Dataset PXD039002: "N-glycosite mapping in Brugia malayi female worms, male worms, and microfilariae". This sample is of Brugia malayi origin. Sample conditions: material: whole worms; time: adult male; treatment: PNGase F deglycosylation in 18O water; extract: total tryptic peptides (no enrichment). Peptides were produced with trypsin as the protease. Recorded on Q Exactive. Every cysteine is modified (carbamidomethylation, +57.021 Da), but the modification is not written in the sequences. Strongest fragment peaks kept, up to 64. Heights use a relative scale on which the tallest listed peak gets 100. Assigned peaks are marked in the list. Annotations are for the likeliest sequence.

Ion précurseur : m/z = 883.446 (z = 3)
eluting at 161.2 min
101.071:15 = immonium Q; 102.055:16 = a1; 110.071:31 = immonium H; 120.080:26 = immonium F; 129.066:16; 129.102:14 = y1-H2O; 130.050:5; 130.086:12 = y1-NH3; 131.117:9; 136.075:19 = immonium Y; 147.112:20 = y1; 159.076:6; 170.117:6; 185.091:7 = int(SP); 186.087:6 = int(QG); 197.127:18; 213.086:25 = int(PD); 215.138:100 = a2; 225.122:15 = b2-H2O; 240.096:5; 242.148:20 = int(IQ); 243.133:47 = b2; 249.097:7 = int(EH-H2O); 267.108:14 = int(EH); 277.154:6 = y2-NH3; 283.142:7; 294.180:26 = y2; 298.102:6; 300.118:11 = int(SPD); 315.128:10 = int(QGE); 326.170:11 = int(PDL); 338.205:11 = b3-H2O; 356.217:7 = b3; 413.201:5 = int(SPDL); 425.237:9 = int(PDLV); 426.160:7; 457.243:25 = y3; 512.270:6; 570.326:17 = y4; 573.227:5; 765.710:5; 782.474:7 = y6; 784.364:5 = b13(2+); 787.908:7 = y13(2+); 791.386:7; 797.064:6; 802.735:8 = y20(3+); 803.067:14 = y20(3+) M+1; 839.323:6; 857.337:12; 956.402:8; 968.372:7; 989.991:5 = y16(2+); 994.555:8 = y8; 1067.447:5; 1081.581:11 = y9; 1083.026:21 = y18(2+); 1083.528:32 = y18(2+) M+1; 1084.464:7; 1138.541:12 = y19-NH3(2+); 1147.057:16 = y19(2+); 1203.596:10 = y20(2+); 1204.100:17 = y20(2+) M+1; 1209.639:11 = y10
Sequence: EIIQGEQFEHEVQSPDLVIYFK (firm, 99%)
Mods: none; Calculated monoisotopic mass: 2647.3170 Da; Share of listed intensity explained: 82%; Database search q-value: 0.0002; Order taken from the database: E1-I2, G5-E6, Q7-E9, H10-V12, P15-D16, L17-V18